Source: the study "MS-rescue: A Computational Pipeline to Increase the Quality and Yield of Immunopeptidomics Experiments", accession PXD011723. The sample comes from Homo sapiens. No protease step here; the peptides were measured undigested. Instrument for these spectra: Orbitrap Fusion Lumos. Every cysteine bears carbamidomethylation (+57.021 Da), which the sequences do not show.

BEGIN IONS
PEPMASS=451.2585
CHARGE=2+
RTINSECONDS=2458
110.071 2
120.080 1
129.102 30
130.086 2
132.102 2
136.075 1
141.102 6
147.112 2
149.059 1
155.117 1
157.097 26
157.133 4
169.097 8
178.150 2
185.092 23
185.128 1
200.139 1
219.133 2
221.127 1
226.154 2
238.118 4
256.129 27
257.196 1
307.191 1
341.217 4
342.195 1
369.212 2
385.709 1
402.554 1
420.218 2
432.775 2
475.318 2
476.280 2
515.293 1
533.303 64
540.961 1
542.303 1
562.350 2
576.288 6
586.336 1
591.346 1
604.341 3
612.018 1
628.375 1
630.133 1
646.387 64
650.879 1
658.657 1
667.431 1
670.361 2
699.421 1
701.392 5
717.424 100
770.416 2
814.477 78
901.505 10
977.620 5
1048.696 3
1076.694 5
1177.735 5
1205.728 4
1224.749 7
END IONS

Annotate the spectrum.
132.102 (y1 +I) | 219.133 (y2 +S) | 476.280 (y4 +RT) | 533.303 (y5 +G) | 646.387 (y6 +I) | 717.424 (y7 +A) | 814.477 (y8 +P) | 185.092 (b2 +SP) | 256.129 (b3 +A) | 369.212 (b4 +I) | 342.195 (b7++ +GRT) | 770.416 (b8 +S) | 385.709 (b8++) | 515.293 (y5-H2O) | 628.375 (y6-H2O) | 238.118 (b3-H2O) | 157.097 (a2) | 341.217 (a4) | 901.505 (prec) | 141.102 (internal PA-CO) | 157.133 (internal AI-CO) | 169.097 (internal PA) | 185.128 (internal AI)

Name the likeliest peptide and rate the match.
- SPAIGRTSI - high, 99%

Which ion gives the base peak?
The annotation at m/z 717.424 is y7, which stands for the last 7 residues (AIGRTSI), charge 1+.

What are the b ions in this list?
b2, b3, b4, b7 and b8.

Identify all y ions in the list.
y1, y2, y4, y5, y6, y7 and y8.

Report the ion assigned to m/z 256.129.
m/z 256.129 corresponds to b3, i.e. the first 3 residues (SPA), charge 1+.